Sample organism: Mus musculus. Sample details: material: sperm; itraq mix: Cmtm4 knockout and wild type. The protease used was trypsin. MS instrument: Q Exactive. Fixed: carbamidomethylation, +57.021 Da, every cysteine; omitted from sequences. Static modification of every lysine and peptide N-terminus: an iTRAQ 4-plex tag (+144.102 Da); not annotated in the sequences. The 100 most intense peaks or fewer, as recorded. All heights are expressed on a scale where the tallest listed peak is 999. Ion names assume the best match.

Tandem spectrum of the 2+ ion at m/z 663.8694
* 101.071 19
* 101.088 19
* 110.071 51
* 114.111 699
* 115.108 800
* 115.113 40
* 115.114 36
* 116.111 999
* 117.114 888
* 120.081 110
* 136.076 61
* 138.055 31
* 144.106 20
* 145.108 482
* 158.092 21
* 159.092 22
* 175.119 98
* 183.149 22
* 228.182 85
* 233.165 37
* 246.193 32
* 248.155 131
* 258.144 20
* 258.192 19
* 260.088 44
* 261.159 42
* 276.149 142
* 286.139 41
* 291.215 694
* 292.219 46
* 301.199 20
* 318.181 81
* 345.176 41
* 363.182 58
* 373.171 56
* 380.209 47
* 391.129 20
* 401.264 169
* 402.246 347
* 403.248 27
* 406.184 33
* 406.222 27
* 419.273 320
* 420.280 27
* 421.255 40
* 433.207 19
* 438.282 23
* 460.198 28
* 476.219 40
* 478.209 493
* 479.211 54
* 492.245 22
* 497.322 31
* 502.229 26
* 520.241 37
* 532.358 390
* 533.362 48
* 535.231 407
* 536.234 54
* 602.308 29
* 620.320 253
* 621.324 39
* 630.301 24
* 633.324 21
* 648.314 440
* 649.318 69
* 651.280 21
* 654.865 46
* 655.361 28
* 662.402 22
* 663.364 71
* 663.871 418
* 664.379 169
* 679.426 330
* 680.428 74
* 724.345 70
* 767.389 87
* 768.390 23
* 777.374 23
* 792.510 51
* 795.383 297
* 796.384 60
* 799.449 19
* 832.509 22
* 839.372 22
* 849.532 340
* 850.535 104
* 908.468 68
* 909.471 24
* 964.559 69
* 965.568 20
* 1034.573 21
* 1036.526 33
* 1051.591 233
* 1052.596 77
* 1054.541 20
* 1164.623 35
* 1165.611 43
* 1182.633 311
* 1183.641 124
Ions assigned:
ion	m/z
y1 +K	291.215
y2 +Q	419.273
y3 +L	532.358
y4 +F	679.426
y5 +L	792.510
y6 +G	849.532
y7 +D	964.559
y8 +S	1051.591
b1 +M	276.149
b2 +S	363.182
b3 +D	478.209
b4 +G	535.231
b5 +L	648.314
b6 +F	795.383
b7 +L	908.468
b8 +Q	1036.526
y2-H2O	401.264
y2-NH3	402.246
y6-NH3	832.509
y8-NH3	1034.573
b3-H2O	460.198
b5-H2O	630.301
b6-H2O	777.374
a1	248.155
a5	620.320
a6	767.389
precursor-H2O²⁺	654.865
precursor²⁺	663.871
LF-CO internal	233.165
SDG internal	260.088
LF internal	261.159
DGL internal	286.139
GLF internal	318.181
SDGL internal	373.171
DGLF internal	433.207
Imm-Q	101.071
Imm-F	120.081
intact tag	145.108
reporter	114.111
reporter	115.108
reporter	115.113
reporter	115.114
reporter	116.111
reporter	117.114
y1+i	292.219
y2-NH3+i	403.248
y2+i	420.280
b3+i	479.211
y3+i	533.362
b4+i	536.234
a5+i	621.324
b5+i	649.318
precursor-H2O²⁺+i	655.361
y4+i	680.428
a6+i	768.390
b6+i	796.384
y6+i	850.535
b7+i	909.471
y7+i	965.568
y8+i	1052.596
Putative IDs:
1. MSDGLFLQK	99%
Modified residues: only the fixed ones
Mass error: -1.1 ppm
Explained intensity: 85%
Cleavages seen: 8 of 8
Protein: Isocitrate dehydrogenase [NAD] subunit alpha, mitochondrial (Idh3a, Q9D6R2)
Location: 206-214
Species: Mus musculus
Neutral mass: 1325.724 Da